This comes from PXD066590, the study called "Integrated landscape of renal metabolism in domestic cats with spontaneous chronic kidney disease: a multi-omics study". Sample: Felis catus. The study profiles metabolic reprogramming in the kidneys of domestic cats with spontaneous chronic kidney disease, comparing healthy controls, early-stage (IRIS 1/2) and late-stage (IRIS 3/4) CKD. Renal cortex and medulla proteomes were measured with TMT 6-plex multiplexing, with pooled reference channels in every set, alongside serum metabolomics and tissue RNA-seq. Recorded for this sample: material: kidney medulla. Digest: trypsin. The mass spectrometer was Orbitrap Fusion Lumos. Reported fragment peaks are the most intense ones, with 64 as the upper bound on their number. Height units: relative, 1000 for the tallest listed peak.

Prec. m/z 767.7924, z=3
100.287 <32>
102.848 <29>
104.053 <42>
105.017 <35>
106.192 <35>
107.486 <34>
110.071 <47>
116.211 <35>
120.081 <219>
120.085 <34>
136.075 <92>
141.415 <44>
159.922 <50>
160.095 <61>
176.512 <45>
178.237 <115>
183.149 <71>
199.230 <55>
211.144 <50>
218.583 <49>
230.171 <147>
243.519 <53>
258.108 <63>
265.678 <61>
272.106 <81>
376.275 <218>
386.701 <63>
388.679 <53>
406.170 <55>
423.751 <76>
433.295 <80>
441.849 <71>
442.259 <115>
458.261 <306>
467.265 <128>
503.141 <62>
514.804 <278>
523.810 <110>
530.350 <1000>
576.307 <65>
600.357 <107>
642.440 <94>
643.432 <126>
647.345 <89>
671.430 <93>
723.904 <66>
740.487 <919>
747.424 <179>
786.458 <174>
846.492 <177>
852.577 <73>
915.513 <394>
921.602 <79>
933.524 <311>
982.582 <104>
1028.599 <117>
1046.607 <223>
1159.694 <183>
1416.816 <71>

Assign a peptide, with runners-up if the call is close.
(tmt)-LEQFVSILMASIPLPGK(tmt) (confidence 99%)

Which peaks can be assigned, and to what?
y1 (376.275); y2 (433.295); y3 (530.350); y3²⁺ (265.678); y4 (643.432); y5 (740.487); b3 (600.357); b4 (747.424); b5 (846.492); b6 (933.524); b7 (1046.607); b8 (1159.694); b6-H2O (915.513); b7-H2O (1028.599); internal IP-CO (183.149); internal IP (211.144); internal EQ (258.108); Imm-M (104.053); Imm-F (120.081); tag ion (230.171)